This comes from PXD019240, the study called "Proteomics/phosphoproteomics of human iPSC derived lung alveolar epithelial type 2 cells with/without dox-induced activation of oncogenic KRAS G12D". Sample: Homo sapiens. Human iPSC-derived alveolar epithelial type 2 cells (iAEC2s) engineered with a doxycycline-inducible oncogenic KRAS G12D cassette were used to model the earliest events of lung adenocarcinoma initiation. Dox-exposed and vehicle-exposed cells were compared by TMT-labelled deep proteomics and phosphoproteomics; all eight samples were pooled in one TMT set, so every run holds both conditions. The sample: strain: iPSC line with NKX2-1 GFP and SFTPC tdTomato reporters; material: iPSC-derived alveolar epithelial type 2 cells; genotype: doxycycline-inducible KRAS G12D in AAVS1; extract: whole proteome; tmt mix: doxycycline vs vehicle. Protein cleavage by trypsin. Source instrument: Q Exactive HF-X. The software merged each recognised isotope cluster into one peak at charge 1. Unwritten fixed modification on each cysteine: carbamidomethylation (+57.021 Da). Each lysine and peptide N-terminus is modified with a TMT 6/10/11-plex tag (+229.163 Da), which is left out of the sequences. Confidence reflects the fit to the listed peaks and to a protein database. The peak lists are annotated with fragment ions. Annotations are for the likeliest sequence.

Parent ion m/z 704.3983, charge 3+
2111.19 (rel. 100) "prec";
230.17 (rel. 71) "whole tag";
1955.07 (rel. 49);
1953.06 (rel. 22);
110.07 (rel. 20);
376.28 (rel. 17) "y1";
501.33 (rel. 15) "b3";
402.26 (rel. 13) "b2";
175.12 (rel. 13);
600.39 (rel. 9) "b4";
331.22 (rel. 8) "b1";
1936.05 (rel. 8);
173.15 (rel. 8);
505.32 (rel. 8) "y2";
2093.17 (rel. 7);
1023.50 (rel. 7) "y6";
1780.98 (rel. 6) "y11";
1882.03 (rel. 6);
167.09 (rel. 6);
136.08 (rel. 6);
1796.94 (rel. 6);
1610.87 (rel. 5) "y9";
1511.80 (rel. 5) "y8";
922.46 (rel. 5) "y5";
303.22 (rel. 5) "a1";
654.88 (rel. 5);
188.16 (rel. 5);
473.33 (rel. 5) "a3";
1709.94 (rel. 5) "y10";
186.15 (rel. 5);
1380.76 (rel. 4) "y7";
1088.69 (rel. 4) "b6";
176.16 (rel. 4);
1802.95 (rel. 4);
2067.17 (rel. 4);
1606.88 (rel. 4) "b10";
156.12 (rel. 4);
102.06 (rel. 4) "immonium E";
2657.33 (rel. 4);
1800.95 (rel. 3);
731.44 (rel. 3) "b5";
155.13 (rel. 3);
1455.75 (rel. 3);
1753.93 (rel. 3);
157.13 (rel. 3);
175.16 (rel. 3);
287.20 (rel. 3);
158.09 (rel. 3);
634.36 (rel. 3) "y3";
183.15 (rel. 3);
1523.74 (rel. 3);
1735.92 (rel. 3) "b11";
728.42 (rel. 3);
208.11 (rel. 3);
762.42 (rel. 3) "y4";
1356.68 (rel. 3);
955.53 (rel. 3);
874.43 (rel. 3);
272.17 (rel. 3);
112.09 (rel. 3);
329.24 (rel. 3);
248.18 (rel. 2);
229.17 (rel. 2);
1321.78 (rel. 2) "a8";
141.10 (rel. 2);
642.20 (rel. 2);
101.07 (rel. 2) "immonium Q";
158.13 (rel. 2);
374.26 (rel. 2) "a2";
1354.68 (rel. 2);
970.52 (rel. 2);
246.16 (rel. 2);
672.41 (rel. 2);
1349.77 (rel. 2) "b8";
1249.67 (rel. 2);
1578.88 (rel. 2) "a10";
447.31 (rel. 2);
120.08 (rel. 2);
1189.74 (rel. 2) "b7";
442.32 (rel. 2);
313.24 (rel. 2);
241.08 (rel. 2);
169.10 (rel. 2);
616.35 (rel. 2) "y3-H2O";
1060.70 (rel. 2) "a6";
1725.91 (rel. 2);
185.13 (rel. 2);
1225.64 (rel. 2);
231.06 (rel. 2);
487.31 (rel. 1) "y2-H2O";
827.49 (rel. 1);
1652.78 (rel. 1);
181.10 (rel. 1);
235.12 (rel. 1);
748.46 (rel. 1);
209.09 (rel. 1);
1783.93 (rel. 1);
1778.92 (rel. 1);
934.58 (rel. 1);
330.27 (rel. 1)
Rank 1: TAVVMKTCQEEK
Chance of being right: 99%
Formula: C82[13C]12H162N19[15N]3O27S2; Monoisotopic mass: 2110.1735 Da; Error: -0.2 ppm; Bond coverage: 11 of 11; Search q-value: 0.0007; Protein: Splicing factor 3B subunit 1 (SF3B1, O75533); Taxon: Homo sapiens; Precursor neutral mass: 2110.173 Da; Residues the ladder does not order: none